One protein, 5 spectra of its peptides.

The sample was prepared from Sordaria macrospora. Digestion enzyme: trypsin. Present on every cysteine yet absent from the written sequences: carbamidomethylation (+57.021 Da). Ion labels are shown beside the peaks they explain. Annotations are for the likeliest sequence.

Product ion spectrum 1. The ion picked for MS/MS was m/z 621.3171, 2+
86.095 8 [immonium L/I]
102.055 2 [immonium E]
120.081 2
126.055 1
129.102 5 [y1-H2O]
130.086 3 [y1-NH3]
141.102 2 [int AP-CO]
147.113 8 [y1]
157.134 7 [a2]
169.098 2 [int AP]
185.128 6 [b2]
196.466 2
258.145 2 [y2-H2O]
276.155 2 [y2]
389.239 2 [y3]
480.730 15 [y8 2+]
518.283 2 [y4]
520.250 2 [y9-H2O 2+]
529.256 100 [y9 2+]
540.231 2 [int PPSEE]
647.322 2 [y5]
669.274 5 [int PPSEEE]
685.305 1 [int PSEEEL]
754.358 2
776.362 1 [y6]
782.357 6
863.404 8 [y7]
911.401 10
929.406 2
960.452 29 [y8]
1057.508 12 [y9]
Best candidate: IAPPSEEELEK
Conf.: 99%

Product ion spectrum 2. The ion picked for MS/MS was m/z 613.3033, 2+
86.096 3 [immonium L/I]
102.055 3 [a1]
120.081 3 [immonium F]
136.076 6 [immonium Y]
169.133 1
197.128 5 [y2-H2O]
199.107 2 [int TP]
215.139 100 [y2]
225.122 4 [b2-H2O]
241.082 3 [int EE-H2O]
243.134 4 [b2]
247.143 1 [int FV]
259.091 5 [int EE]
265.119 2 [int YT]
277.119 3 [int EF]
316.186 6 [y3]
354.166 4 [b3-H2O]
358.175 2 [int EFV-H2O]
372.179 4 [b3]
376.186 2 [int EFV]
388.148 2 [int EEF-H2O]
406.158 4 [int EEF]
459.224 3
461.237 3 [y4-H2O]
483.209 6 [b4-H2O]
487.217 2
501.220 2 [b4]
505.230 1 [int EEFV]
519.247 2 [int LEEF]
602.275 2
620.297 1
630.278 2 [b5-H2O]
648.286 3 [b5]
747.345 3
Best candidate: ELEEFVYTPV
Conf.: 99%

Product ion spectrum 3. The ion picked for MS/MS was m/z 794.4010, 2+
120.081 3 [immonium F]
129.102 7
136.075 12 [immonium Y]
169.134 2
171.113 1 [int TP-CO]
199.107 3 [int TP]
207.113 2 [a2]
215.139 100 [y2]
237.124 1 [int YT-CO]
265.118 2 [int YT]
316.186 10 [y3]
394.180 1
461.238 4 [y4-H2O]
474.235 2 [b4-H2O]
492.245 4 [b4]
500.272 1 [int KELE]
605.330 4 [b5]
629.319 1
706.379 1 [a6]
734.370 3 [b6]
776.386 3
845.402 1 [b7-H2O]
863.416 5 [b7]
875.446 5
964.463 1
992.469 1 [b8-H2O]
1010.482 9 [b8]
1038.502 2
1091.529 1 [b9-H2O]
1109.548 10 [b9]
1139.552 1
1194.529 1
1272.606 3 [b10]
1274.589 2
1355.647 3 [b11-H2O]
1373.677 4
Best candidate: AYKELEEFVYTPV
Conf.: 99%

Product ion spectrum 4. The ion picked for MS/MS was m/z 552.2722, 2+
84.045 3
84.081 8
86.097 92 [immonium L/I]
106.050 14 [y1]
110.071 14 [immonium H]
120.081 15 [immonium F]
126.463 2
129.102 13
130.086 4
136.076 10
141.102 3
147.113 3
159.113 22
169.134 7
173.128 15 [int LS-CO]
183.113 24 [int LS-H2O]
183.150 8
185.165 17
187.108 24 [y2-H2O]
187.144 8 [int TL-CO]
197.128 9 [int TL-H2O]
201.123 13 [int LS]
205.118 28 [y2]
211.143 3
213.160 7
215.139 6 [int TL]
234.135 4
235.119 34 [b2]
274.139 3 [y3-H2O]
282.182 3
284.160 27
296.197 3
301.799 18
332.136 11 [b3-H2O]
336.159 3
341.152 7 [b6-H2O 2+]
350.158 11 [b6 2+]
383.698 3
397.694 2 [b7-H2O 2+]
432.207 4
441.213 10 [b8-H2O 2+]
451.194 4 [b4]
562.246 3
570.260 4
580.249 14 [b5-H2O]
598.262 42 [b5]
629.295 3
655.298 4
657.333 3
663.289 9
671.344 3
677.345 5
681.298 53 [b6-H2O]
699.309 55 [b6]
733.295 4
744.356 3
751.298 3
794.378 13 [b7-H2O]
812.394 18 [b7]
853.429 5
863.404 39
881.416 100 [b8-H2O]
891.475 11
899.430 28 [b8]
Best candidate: HPDTFTLSVS
Conf.: 99%

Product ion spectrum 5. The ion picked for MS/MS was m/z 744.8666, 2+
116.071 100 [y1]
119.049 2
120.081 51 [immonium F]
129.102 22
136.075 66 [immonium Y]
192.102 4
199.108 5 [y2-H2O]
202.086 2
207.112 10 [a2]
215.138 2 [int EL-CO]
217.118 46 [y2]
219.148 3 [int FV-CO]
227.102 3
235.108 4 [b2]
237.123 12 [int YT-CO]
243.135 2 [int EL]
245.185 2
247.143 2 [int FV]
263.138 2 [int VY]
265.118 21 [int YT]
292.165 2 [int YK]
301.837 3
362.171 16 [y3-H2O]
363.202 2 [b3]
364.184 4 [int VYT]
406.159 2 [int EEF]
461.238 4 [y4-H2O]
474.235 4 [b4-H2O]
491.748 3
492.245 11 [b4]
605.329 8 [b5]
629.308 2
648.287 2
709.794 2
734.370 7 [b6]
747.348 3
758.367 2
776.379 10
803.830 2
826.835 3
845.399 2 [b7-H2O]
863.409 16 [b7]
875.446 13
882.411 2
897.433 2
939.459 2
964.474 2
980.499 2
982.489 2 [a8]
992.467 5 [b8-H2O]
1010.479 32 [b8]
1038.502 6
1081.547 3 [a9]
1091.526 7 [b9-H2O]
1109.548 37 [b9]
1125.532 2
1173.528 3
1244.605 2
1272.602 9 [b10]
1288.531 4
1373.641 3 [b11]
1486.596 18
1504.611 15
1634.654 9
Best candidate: AYKELEEFVYTP
Conf.: 99%

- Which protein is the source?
  guanylate kinase (SMACR_01050, A0A8S8ZW15).

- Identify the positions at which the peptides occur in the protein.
  HPDTFTLSVS (52-61), IAPPSEEELEK (146-156), AYKELEEFVYTP (200-211), AYKELEEFVYTPV (200-212), ELEEFVYTPV (203-212).

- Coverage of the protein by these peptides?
  34/213 residues (16%).